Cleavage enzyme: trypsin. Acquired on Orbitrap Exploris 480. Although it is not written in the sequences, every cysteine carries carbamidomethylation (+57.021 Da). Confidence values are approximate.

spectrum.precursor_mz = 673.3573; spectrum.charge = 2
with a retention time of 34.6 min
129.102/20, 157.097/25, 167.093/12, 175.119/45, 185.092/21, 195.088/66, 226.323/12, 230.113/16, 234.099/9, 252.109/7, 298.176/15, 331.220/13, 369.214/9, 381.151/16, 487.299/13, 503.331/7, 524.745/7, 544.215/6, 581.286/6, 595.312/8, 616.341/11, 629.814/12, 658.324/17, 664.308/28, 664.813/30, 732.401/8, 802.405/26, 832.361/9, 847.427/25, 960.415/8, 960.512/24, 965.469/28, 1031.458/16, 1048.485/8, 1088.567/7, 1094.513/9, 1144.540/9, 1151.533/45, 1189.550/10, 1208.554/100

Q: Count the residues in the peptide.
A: A total of 12 residues.

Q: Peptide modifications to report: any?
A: No modification to report.

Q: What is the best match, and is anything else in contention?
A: GVTQIDNDLKSR
Confidence: almost certain, 99%
Not ruled out: none

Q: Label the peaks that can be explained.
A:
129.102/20 a2, 157.097/25 b2, 167.093/12 n/a, 175.119/45 y1, 185.092/21 n/a, 195.088/66 n/a, 226.323/12 n/a, 230.113/16 n/a, 234.099/9 n/a, 252.109/7 n/a, 298.176/15 n/a, 331.220/13 n/a, 369.214/9 n/a, 381.151/16 n/a, 487.299/13 n/a, 503.331/7 y4, 524.745/7 n/a, 544.215/6 n/a, 581.286/6 n/a, 595.312/8 y10++, 616.341/11 n/a, 629.814/12 n/a, 658.324/17 n/a, 664.308/28 n/a, 664.813/30 n/a, 732.401/8 y6, 802.405/26 n/a, 832.361/9 n/a, 847.427/25 y7, 960.415/8 n/a, 960.512/24 y8, 965.469/28 n/a, 1031.458/16 n/a, 1048.485/8 n/a, 1088.567/7 y9, 1094.513/9 n/a, 1144.540/9 n/a, 1151.533/45 n/a, 1189.550/10 n/a, 1208.554/100 n/a

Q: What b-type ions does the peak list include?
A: b2.

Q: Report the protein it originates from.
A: V-type proton ATPase subunit C 1 (Atp6v1c1, Q5FVI6), residues 128 to 139 (not unique: other genes encoding it, 1).

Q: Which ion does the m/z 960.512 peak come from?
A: The signal at m/z 960.512 is annotated y8: the last 8 residues (IDNDLKSR), charge 1+.